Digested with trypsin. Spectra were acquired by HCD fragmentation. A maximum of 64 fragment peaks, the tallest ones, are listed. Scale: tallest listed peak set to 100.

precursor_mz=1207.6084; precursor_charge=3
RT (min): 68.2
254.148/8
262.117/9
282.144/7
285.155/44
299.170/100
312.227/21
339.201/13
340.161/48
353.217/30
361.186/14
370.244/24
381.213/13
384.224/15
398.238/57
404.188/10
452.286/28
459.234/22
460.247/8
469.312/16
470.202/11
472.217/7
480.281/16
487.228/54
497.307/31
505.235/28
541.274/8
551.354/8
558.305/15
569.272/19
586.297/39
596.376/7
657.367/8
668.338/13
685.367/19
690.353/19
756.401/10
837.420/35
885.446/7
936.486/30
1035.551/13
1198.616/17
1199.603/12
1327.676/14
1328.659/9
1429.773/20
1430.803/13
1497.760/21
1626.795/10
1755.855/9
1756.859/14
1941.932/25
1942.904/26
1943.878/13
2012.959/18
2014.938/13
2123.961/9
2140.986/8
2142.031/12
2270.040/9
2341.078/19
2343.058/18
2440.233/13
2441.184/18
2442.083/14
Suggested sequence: GQLVVVPQNFVVAEQAGEEEGLEYVVFK[+57.0215]TNDR
Confidence: very likely
Also possible: none in contention
Molecular formula: C161H250N42O53
Error: -3.4 ppm
Explained intensity: 63%
Observed mass: 3619.803 Da
Assignments: 262.117 -> int(NF); 282.144 -> b(3)-17; 299.170 -> b(3); 312.227 -> int(LVV); 340.161 -> int(PQN); 361.186 -> int(NFV); 370.244 -> a(4); 381.213 -> b(4)-17; 398.238 -> b(4); 404.188 -> y(3); 469.312 -> a(5); 480.281 -> b(5)-17; 487.228 -> y(4)-18; 497.307 -> b(5); 505.235 -> y(4); 586.297 -> int(PQNFV); 596.376 -> b(6); 685.367 -> int(PQNFVV); 690.353 -> y(5); 837.420 -> y(6); 936.486 -> y(7); 1035.551 -> y(8); 1198.616 -> y(9); 1327.676 -> y(10); 1497.760 -> y(12); 1626.795 -> y(13); 1755.855 -> y(14); 1756.859 -> y(14) 13C; 1941.932 -> y(16); 2012.959 -> y(17); 2123.961 -> y(18)-17; 2140.986 -> y(18); 2270.040 -> y(19); 2341.078 -> y(20)